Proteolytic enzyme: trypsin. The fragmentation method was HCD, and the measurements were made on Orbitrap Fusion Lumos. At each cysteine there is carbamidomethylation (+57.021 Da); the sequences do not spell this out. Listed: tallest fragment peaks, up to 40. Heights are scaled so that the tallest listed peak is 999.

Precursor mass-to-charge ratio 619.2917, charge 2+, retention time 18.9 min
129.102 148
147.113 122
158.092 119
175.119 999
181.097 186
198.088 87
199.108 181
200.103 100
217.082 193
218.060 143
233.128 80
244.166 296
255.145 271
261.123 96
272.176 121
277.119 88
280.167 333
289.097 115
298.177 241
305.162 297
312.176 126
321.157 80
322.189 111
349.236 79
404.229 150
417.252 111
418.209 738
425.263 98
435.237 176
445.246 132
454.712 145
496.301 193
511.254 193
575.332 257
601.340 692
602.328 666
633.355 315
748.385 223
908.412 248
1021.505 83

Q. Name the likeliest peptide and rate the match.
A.
  TDLCDHALHR: very strong

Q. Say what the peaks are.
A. 175.12 [y1] | 312.18 [y2] | 425.26 [y3] | 496.30 [y4] | 633.36 [y5] | 748.39 [y6] | 908.41 [y7] | 454.71 [y7++] | 1021.51 [y8] | 511.25 [y8++] | 217.08 [b2] | 158.09 [y1-NH3] | 322.19 [HAL internal]

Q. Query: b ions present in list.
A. b2.

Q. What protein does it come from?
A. Protein canopy homolog 2 (Cnpy2, Q9QXT0), residues 168 to 177.